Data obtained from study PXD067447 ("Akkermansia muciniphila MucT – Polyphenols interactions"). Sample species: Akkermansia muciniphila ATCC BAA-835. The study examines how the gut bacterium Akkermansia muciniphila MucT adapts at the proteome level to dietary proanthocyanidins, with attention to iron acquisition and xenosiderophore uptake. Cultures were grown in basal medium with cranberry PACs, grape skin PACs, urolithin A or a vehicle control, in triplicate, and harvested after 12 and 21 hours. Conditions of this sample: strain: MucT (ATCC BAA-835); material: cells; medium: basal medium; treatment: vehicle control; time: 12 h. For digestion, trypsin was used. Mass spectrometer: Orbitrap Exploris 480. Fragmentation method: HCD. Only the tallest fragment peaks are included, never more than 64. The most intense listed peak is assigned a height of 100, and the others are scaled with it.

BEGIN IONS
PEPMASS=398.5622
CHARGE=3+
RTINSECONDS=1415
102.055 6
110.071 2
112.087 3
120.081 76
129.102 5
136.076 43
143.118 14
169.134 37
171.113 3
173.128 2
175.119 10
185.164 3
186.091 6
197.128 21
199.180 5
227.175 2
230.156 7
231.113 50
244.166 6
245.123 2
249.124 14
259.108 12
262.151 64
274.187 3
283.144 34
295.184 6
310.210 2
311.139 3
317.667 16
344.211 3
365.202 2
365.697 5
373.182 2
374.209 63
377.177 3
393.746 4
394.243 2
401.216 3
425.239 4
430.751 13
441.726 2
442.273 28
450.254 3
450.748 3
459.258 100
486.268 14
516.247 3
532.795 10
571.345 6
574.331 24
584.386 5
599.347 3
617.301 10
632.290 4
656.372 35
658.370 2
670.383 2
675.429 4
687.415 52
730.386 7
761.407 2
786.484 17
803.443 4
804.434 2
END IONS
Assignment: FYPVIDGKVR
Conf.: 0.99
Formula: C57H88N14O14; Bond coverage: 7 of 9; Source protein: Rad50/SbcC-type AAA domain-containing protein (Amuc_0328, B2UMW2); Organism: Akkermansia muciniphila; Order not shown by the fragments: F1-Y2, G7-K8
Fragment ions:
175.119 y1
274.187 y2
230.156 y4^2
574.331 y5
687.415 y6
344.211 y6^2
786.484 y7
393.746 y7^2
442.273 y8^2
295.184 y8^3
311.139 b2
670.383 y6-17
283.144 a2
425.239 PVID internal
112.087 imm(R-17)
120.081 imm(F)
136.076 imm(Y)